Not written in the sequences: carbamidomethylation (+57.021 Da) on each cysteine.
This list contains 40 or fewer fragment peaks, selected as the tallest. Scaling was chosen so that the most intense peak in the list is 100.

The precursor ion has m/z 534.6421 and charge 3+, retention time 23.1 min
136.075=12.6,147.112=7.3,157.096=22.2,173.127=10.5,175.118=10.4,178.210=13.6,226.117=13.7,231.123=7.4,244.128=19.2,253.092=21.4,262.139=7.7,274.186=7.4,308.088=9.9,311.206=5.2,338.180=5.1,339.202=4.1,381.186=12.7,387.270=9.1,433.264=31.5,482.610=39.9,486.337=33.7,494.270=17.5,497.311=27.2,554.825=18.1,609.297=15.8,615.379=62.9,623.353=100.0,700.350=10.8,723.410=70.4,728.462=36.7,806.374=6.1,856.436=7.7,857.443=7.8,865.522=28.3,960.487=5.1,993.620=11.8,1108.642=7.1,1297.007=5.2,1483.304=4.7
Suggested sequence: GVSIHDKHIEVIVR
Chance of being right: 99%
Calculated monoisotopic mass: 1600.9049 Da
Precursor error: -0.3 ppm
Neutral mass: 1600.904 Da
Peptide ends: one end was not made by the enzyme
Annotated peaks: 157.096 b2; 175.118 y1; 226.117 b3-H2O; 244.128 b3; 253.092 HD internal; 274.186 y2; 338.180 SIH internal; 339.202 b4-H2O; 381.186 HDK internal; 387.270 y3; 433.264 y7++; 482.610 y12+++; 486.337 y4; 494.270 b5; 497.311 y8++; 554.825 y9++; 609.297 b6; 615.379 y5; 623.353 y10++; 723.410 y12++; 728.462 y6; 856.436 b8-H2O; 857.443 b8-H2O isotope; 865.522 y7; 993.620 y8; 1108.642 y9

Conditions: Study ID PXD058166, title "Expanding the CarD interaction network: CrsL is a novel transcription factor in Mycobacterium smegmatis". The sample comes from Mycolicibacterium smegmatis. The sample: material: cells; genotype: CarD-FLAG; treatment: anhydrotetracycline induction; dose: 1 ng/mL anhydrotetracycline; time: stationary phase (24 h); medium: Middlebrook 7H9 with 0.2% glycerol and 0.05% Tween 80; extract: anti-FLAG immunoprecipitation eluate. The peptides result from digestion with trypsin. Tandem mass spectra were obtained on Orbitrap Fusion Lumos by means of HCD fragmentation.